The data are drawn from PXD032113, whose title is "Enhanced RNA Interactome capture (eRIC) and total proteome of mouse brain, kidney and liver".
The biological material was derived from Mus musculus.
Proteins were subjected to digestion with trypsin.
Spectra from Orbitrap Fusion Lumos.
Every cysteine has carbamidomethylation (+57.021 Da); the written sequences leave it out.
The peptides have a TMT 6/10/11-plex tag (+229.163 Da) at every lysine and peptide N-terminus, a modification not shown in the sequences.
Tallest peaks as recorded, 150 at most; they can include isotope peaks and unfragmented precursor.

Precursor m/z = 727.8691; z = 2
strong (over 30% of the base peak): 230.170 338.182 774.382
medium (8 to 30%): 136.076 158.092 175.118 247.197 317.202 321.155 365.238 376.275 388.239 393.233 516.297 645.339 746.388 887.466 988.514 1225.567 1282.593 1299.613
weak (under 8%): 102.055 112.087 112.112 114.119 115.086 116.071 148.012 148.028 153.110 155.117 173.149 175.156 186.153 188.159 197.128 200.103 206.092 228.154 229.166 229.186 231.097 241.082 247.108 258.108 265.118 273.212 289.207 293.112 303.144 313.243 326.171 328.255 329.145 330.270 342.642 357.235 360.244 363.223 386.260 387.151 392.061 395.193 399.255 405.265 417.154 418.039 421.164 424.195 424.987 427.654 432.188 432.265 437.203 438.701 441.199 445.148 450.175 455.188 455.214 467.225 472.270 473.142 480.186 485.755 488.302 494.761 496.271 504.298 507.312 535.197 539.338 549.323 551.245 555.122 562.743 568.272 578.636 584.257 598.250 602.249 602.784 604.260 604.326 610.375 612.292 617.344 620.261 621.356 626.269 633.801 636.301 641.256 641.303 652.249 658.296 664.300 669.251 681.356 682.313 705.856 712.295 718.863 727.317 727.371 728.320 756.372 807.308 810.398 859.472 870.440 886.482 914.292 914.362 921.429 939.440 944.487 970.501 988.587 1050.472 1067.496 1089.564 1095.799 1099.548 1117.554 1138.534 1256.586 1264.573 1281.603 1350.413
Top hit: SAQEEITEYR (confidence 99%)
Monoisotopic mass: 1453.7252 Da; Backbone bonds with an ion: 9 of 9; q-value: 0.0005; Protein: Neurofilament heavy polypeptide (Nefh, P19246); Taxon: Mus musculus; Stretches of unproven order: none
Peak identities:
imm. E: 102.055
imm. R-NH3: 112.087
imm. Y: 136.076
y1-NH3: 158.092
y1: 175.118
int(AQ): 200.103
tag ion: 230.170
int(TE): 231.097
int(QE): 258.108
int(EY-CO): 265.118
a1: 289.207
int(EY): 293.112
b1: 317.202
y2-NH3: 321.155
int(AQE): 329.145
y2: 338.182
a2: 360.244
int(QEE): 387.151
b2: 388.239
y3: 467.225
a3: 488.302
b3: 516.297
y4-NH3: 551.245
y4: 568.272
a4: 617.344
b4: 645.339
y5: 681.356
prec-H2O^2+: 718.863
a5: 746.388
b5-H2O: 756.372
b5: 774.382
y6: 810.398
a6: 859.472
b6-NH3: 870.440
b6: 887.466
y7-H2O: 921.429
y7: 939.440
b7-H2O: 970.501
b7: 988.514
y8-NH3: 1050.472
y8: 1067.496
a8: 1089.564
b8-H2O: 1099.548
b8: 1117.554
y9: 1138.534